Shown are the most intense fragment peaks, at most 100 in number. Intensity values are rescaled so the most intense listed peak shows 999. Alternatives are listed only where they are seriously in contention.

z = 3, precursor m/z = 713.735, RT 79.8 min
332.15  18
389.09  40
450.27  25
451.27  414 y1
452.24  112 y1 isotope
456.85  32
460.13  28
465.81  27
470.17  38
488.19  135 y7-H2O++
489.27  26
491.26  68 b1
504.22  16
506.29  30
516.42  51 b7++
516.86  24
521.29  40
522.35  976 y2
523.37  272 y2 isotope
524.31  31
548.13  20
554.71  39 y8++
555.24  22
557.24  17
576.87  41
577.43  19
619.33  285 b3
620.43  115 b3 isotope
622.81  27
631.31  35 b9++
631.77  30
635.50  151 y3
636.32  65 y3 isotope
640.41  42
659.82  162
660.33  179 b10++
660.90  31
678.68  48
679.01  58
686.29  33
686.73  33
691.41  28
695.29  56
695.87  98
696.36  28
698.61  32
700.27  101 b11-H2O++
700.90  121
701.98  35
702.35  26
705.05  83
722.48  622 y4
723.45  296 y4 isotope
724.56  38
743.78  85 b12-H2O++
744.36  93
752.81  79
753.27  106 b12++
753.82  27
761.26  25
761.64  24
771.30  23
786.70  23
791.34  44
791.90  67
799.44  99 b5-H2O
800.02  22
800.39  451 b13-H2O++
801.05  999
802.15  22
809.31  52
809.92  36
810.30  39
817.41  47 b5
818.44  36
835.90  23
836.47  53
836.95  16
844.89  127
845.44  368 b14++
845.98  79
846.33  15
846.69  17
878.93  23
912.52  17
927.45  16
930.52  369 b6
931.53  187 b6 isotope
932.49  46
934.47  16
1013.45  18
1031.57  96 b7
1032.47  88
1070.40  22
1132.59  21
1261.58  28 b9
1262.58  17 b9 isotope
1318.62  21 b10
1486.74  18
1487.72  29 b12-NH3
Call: [+304.2071]-WGAPTITN[+0.9840]DGVSIAK[+304.2071]
Chance of being right: 95%
Calculated mass: 2138.1869 Da
Bonds covered: 11 of 14
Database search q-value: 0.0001

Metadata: This one is from Streptomyces formicae. The sample: material: whole-cell biomass; medium: SFM agar; time: 5 days growth. Proteolytic enzyme: trypsin. Acquisition details: instrument Orbitrap Eclipse, fragmentation CID. Fragments were measured at unit resolution, so match them within 0.5 m/z.